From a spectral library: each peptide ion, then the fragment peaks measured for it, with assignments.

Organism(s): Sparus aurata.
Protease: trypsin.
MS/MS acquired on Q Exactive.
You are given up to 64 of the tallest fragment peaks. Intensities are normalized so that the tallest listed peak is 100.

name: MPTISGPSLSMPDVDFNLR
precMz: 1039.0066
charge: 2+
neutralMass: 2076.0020
mz_values: [169.097, 175.119, 181.097, 199.108, 201.124, 226.118, 228.134, 229.100, 238.118, 256.128, 270.145, 292.129, 294.181, 312.137, 312.192, 315.165, 330.148, 341.217, 351.202, 369.213, 381.213, 415.237, 425.220, 440.286, 443.230, 468.280, 499.214, 509.413, 512.254, 517.239, 530.262, 549.312, 567.289, 573.271, 627.271, 763.407, 768.408, 941.433, 975.488, 988.421, 1027.518, 1041.501, 1104.501, 1106.528, 1108.527, 1126.585, 1127.594, 1193.563, 1233.550, 1240.678, 1306.640, 1327.706, 1490.730, 1494.791, 1495.794, 1502.676, 1547.747, 1549.755, 1616.769, 1634.780, 1636.785, 1747.867, 1768.015, 1850.914]
intensity_values: [11.72, 13.23, 40.28, 11.35, 6.87, 7.86, 14.98, 7.66, 21.63, 13.31, 6.81, 27.56, 9.75, 23.46, 7.90, 7.80, 44.14, 12.11, 7.14, 12.73, 7.39, 15.67, 10.19, 8.09, 11.77, 7.64, 7.41, 6.85, 8.43, 10.83, 11.63, 29.00, 7.11, 7.17, 7.64, 20.72, 7.46, 9.80, 69.24, 11.42, 96.68, 8.12, 7.34, 24.37, 6.94, 13.98, 20.45, 43.77, 7.09, 8.59, 10.51, 11.61, 48.93, 74.66, 100.00, 9.12, 45.53, 19.02, 8.06, 86.18, 24.24, 9.95, 10.54, 7.47]
annotation: [null, "y1", "int PT-H2O", "int PT", "int IS", null, "int NL", "b2", null, null, null, null, "int PTI-H2O", "b3-H2O", "int PTI", null, "b3", null, null, null, null, "a4", "b4-H2O", null, "b4", null, null, null, "b5-H2O", null, "b5", "y4", null, null, null, "y6", null, null, "y8", null, null, null, null, "y9", null, null, null, "y10", null, null, "y11", null, "y13", null, null, null, "y14", null, "y15-H2O", "y15", null, "y16", null, null]
Posterior probability: 99%